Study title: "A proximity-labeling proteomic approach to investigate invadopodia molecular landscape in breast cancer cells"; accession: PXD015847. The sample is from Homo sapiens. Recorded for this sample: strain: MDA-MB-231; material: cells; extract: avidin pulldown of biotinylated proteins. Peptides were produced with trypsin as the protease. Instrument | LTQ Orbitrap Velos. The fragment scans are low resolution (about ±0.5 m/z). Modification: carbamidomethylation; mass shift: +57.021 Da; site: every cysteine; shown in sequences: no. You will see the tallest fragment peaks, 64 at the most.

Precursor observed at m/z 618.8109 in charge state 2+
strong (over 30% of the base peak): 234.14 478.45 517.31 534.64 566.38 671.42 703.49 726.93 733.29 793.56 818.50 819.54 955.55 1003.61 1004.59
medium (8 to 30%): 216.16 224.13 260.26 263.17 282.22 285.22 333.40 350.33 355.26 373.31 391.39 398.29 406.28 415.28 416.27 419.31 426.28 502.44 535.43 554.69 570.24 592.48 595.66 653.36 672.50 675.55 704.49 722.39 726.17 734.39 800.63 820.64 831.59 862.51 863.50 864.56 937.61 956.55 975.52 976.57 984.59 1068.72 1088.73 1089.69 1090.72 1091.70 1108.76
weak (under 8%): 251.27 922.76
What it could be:
1) PALHFHQGDSK - near certain, 99%
Theoretical neutral mass: 1235.6047 Da
Error: +2.0 ppm
Bonds covered: 8 of 10
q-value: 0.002
From protein: TBC1 domain family member 15 (TBC1D15, Q8TC07)
Residues: 161-171
Species: Homo sapiens
Observed mass: 1235.607 Da
Peptide ends: one end was not made by the enzyme
Annotation: y2 = 234.14, b3 = 282.22, a4 = 391.39, y4 = 406.28, b4 = 419.31, y8(2+) = 478.45, b5 = 566.38, y6-18 = 653.36, y6 = 671.42, y6 iso1 = 672.50, b6 = 703.49, y7 = 818.50, y7 iso1 = 819.54, b7 = 831.59, y8 = 955.55, y8 iso1 = 956.55, b9 = 1003.61, b9 iso1 = 1004.59, y9 = 1068.72, b10 = 1090.72, b10 iso1 = 1091.70